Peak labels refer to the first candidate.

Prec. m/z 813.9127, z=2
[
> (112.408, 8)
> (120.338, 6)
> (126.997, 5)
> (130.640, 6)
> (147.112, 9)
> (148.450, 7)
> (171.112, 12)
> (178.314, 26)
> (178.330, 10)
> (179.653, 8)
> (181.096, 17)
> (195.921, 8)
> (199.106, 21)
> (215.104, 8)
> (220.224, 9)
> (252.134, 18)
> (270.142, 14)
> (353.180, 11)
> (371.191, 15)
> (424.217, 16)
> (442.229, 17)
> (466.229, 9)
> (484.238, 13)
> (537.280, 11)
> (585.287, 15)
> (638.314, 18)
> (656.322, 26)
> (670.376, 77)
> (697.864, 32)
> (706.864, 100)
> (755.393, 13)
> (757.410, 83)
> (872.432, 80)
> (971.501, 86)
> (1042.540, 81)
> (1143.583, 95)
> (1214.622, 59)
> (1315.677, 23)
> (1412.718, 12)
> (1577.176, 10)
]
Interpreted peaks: y14 2+ = 706.864; y11 = 1143.583; y9 = 971.501; y7 = 757.410; y10 = 1042.540; y8 = 872.432; y6 = 670.376; y12 = 1214.622; y14-H2O 2+ = 697.864; b7 = 656.322; y13 = 1315.677; int PT = 199.106; int PTA-H2O = 252.134; b7-H2O = 638.314; int PTATA = 442.229; int PT-H2O = 181.096; int PTAT = 371.191; b6 = 585.287; int PTA = 270.142; b8 = 755.393; b5 = 484.238; int AV = 171.112; y14 = 1412.718; b5-H2O = 466.229; y1 = 147.112; b2 = 215.104
Possible identities: {"VDPTATAVDSPPETVK": "99%"}
Mods: none | Elemental formula: C70H115N17O27 | Monoisotopic mass: 1625.8148 Da | Matched intensity: 87% | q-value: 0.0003 | Precursor neutral mass: 1625.811 Da | Residues whose order the peaks leave open: V1-D2, P11-V15

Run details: Species listed for the study: Yarrowia lipolytica and Rhodotorula toruloides. The sample: strain: IFO0880; material: cells; method: label-free data-dependent acquisition, Orbitrap Fusion Lumos. The protein sample was treated with trypsin for digestion. Dissociation method: HCD.